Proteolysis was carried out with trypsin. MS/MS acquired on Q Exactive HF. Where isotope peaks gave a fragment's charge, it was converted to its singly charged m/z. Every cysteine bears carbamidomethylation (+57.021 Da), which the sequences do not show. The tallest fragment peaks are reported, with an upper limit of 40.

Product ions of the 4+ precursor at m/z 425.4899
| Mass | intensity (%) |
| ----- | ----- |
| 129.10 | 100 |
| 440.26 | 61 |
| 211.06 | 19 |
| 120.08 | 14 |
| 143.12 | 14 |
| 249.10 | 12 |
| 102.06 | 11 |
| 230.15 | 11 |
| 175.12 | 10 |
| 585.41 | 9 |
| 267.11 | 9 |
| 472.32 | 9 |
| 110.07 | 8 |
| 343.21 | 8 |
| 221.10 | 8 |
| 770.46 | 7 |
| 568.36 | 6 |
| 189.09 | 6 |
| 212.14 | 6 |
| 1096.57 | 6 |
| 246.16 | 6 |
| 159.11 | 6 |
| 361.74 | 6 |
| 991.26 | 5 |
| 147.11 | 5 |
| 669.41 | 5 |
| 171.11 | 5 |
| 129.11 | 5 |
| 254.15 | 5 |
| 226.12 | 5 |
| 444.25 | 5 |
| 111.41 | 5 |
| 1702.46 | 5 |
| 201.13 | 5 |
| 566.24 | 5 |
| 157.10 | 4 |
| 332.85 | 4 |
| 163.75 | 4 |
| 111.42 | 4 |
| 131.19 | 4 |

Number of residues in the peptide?
It contains 16 residues.

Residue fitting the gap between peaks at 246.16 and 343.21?
Gap of 97.05 observed, consistent with residue mass 97.05 for proline (P).

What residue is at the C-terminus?
It is arginine (R).

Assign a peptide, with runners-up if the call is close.
TDKVESVGLTTKPPAR [high, 99%]

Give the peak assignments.
imm(E) 102.06, imm(R) 129.11, y1 175.12, a2 189.09, y2 246.16, y3 343.21, y4 440.26, b4 444.25, y5 568.36, y6 669.41, y7 770.46

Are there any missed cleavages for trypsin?
The count is 1, after K3.

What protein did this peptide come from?
DNA topoisomerase (topB, Q0K5G1), residues 477 to 492.

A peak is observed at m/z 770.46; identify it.
m/z 770.46 is identified as y7, representing the last 7 residues (TTKPPAR), charge 1+.

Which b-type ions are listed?
b4.